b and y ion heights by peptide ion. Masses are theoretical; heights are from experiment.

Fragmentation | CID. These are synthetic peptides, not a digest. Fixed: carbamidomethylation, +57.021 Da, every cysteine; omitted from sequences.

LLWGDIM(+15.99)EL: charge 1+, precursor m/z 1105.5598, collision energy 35
408.180(10) y3+
413.255(2) b3+
470.276(2) b4+
521.264(7) y4+
585.303(13) b5+
636.291(3) y5+
693.312(15) y6+
698.387(38) b6+
845.423(31) b7+
879.392(100) y7+
974.465(66) b8+
992.476(7) y8+

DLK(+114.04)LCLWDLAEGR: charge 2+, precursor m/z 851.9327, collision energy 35
330.669(2) y6++
361.183(20) y3+
429.231(7) b6++
432.220(26) y4+
471.256(52) b3+
480.251(2) y8++
522.271(1) b7++
545.304(62) y5+
560.266(4) y9++
579.784(6) b8++
584.340(40) b4+
636.326(2) b9++
660.331(57) y6+
671.845(5) b10++
736.366(5) b11++
737.877(100) y11++
744.371(17) b5+
764.877(4) b12++
794.419(61) y12++
846.410(9) y7+
857.455(4) b6+
959.495(38) y8+
1043.534(27) b7+
1119.525(92) y9+
1158.561(15) b8+
1232.609(98) y10+
1271.645(13) b9+
1342.682(17) b10+
1471.725(12) b11+
1474.747(2) y11+
1528.746(4) b12+

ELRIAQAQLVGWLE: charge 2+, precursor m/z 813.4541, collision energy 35
261.145(18) y2+
391.730(3) b7++
399.235(5) b3+
447.224(7) y3+
455.759(7) b8++
504.245(23) y4+
512.319(10) b4+
561.835(7) b10++
583.356(19) b5+
590.346(7) b11++
603.314(19) y5+
683.385(91) b12++
692.391(2) y12++
711.415(24) b6+
716.398(22) y6+
739.928(75) b13++
748.933(11) y13++
782.452(32) b7+
844.456(11) y7+
910.510(25) b8+
915.493(11) y8+
1023.595(32) b9+
1043.552(9) y9+
1114.589(5) y10+
1122.663(100) b10+
1179.684(16) b11+
1227.673(3) y11+
1365.764(27) b12+
1478.848(1) b13+

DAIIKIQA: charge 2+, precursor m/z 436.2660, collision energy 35
187.071(17) b2+
300.155(44) b3+
331.198(2) y3+
343.234(34) y6++
391.742(16) b7++
413.239(12) b4+
459.293(19) y4+
572.377(100) y5+
654.419(2) b6+
685.461(26) y6+
782.477(4) b7+

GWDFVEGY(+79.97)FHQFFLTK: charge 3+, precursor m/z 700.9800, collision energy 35
244.108(8) b2+
359.135(8) b3+
460.753(2) y7++
506.203(4) b4+
534.287(2) y8++
605.272(12) b5+
655.381(4) y5+
659.750(1) b10++
684.313(33) y10++
734.314(5) b6+
748.834(36) y11++
791.336(1) b7+
797.314(1) b12++
798.368(40) y12++
871.903(41) y13++
920.499(5) y7+
927.390(2) b14++
929.416(100) y14++